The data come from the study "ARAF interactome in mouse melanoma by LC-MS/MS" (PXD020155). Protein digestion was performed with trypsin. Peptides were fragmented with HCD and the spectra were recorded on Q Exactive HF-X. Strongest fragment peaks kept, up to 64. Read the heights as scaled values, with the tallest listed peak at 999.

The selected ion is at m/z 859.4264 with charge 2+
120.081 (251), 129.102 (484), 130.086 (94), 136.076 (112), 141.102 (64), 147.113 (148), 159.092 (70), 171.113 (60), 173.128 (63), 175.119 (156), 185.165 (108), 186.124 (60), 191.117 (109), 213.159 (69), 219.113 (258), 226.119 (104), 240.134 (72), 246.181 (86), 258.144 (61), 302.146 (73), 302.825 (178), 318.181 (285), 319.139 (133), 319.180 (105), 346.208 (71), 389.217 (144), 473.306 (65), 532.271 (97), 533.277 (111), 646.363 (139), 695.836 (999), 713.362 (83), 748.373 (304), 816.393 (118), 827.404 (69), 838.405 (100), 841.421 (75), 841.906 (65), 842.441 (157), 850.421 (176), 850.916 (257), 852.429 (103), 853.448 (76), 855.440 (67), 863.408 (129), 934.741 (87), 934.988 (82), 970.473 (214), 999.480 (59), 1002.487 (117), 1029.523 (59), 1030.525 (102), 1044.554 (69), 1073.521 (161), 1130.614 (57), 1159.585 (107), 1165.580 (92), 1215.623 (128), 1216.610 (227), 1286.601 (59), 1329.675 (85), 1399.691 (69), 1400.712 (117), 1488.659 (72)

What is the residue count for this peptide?
It has 15 residues.

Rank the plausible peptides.
LVDNWARDAMNLSGR
Reliability: firm, 99%

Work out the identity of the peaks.
y1 +R (175.119), y7 (748.373), y8 +D (863.408), y12²⁺ (695.836), b2 +LV (213.159), b7 (855.440), b8 +D (970.473), b11 +AMN (1286.601), b12 +L (1399.691), y3-NH3 (302.146), y9-NH3 (1002.487), y10-NH3 (1073.521), y13-NH3 (1488.659), b7-NH3 (838.405), a2 (185.165), precursor-H2O²⁺ (850.421), precursor-NH3²⁺ (850.916), LSG-H2O internal (240.134), LSG internal (258.144), immonium W (159.092)

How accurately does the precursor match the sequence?
The calculated value is m/z 859.4256, and the resulting error is +1.0 ppm.